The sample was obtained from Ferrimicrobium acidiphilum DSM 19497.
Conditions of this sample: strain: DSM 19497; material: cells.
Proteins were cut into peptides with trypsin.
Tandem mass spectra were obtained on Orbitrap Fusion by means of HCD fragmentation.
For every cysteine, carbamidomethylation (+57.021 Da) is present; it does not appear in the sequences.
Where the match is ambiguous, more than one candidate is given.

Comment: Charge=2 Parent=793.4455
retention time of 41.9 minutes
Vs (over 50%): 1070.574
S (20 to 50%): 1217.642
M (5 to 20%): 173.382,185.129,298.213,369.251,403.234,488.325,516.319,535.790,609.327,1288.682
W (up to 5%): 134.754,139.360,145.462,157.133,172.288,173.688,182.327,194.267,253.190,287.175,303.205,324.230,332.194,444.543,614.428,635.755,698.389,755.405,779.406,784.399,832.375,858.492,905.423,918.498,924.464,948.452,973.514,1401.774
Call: ALLAFPDEDVLVGVK 99%
Cleavages seen: 8 of 14; Protein: N-acetyltransferase domain-containing protein (FEAC_24580, A0A0D8FUA4); Taxon: Ferrimicrobium acidiphilum; Residues the ladder does not order: A1-L2, E8-D9, V10-V12, G13-K15
Fragment annotation:
157.133,a2+
185.129,b2+
298.213,b3+
303.205,y3+
369.251,b4+
488.325,a5+
516.319,b5+
535.790,y10++
609.327,y11++
614.428,y6+
858.492,y8+
973.514,y9+
1070.574,y10+
1217.642,y11+
1288.682,y12+
1401.774,y13+